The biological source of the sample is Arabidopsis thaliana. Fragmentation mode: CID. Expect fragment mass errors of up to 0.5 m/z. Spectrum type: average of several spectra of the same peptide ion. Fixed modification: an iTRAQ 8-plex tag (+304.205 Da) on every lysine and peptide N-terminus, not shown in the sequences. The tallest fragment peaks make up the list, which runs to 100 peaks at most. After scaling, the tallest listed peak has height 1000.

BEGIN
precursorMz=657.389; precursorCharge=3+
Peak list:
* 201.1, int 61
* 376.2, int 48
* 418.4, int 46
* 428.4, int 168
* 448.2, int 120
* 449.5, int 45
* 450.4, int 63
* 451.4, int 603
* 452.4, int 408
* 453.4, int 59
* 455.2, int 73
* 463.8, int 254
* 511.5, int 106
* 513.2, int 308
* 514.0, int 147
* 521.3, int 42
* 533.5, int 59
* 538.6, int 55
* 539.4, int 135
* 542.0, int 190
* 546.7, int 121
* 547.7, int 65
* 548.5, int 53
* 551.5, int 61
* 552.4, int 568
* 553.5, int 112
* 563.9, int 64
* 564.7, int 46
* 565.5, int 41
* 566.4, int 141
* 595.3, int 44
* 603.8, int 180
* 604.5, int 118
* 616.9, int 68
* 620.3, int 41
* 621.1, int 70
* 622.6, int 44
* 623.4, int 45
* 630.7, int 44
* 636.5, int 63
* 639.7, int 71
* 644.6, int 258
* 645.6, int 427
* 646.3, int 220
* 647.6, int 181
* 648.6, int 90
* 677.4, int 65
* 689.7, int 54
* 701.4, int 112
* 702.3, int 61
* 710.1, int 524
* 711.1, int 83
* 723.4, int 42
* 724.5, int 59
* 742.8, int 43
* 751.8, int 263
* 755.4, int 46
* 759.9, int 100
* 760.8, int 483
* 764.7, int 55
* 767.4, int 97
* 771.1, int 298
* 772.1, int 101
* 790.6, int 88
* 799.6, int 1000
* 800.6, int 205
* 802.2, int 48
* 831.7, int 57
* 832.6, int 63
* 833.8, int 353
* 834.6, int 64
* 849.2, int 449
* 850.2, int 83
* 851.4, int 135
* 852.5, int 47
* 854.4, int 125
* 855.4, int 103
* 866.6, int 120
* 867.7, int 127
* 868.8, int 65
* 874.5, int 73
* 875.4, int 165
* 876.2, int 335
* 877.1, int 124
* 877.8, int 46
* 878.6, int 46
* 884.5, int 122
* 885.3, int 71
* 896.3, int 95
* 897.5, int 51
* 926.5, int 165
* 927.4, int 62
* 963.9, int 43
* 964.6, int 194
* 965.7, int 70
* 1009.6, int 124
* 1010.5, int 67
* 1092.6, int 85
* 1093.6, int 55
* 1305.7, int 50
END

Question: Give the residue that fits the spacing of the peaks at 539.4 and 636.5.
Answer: Taking the difference yields 97.1, in agreement with proline (P), residue mass 97.1.

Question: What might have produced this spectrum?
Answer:
  FSPSQIGANVLTK (prob. 0.99)

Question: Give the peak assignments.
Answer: 451.4 = y1+; 511.5 = b7++ or a2+; 521.3 = b2-H2O+; 539.4 = b2+; 552.4 = y2+; 553.5 = y2+ M+1; 603.8 = b9++; 636.5 = b3+; 644.6 = b10-H2O++; 647.6 = y3-H2O+; 648.6 = y3-H2O+ M+1; 710.1 = b11++; 723.4 = b4+; 759.9 = y12++; 760.8 = b12++; 764.7 = y4+; 851.4 = b5+; 852.5 = b5+ M+1; 964.6 = b6+; 965.7 = b6+ M+1; 1092.6 = b8+; 1093.6 = b8+ M+1; 1305.7 = b10+

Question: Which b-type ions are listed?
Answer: b2, b3, b4, b5, b6, b8, b9, b10, b11 and b12.

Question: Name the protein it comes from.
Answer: Heat shock 70 kDa protein 9, mitochondrial (HSP70-9, Q8GUM2), residues 160 to 172.

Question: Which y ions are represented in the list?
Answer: y1, y2, y4 and y12.

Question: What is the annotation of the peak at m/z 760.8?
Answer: m/z 760.8 is labelled b12++, which refers to the first 12 residues (FSPSQIGANVLT), charge 2+.